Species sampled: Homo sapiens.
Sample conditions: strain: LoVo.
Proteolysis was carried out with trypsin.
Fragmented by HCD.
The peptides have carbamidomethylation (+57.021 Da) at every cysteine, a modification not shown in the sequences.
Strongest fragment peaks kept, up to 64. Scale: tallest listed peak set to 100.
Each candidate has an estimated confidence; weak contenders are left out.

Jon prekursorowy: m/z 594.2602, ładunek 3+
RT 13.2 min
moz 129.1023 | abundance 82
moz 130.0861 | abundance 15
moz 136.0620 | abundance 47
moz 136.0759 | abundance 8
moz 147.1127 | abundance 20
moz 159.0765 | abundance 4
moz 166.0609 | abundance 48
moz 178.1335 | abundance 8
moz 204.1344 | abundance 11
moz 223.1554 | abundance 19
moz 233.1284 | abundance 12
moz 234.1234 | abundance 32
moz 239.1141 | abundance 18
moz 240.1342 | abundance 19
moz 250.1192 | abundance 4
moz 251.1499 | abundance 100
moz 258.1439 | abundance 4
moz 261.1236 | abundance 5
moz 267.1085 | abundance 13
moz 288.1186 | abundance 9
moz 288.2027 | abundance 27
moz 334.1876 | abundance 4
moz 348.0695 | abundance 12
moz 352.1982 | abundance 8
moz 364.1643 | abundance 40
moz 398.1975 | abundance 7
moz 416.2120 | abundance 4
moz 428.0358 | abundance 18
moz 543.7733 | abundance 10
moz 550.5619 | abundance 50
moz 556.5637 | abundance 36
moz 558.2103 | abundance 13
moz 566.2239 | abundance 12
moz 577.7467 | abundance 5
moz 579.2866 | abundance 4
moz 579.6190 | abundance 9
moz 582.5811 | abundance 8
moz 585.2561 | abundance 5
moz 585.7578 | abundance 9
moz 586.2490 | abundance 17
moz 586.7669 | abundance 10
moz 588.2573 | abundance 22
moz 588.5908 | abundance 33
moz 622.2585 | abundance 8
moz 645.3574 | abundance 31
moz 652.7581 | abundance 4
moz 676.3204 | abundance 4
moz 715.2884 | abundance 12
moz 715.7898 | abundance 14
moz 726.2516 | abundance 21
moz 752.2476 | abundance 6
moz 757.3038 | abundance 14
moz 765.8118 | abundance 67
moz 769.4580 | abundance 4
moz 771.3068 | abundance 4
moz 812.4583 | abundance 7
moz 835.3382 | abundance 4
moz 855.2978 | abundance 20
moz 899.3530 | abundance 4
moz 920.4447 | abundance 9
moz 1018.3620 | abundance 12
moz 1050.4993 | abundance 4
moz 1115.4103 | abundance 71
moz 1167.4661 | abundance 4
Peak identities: b2 at 251.1499; y1-H2O at 129.1023; y9 at 1115.4103; y13 2+ at 765.8118; y3 at 364.1643; y14 3+ at 556.5637; parent-H2O 3+ isotope at 588.5908; parent-H2O 3+ at 588.2573; y6 at 726.2516; y1 at 147.1127; y7 at 855.2978; a2 at 223.1554; internal-EK-H2O at 240.1342; internal-HT at 239.1141; y1-NH3 at 130.0861; y13-NH3 2+ at 757.3038; y12 2+ isotope at 715.7898; y9 2+ at 558.2103; internal-PY-CO at 233.1284; y12 2+ at 715.2884; y8 at 1018.3620; y5 at 566.2239; y2 at 204.1344; internal-TGE at 288.1186; b3 at 352.1982; y10 2+ at 622.2585; Y immonium at 136.0759; internal-PY at 261.1236; internal-TG at 159.0765; internal-EK at 258.1439; b3-H2O at 334.1876; internal-TGEK at 416.2120
Match: IHTGEKPYECSDCGK, probability 0.85; or other, probability 0.15
PTMs: only the fixed ones
Chemical formula: C73H113N21O27S2
Theoretical neutral mass: 1779.7556 Da
Error: +1.8 ppm
Cleavages seen: 12 of 14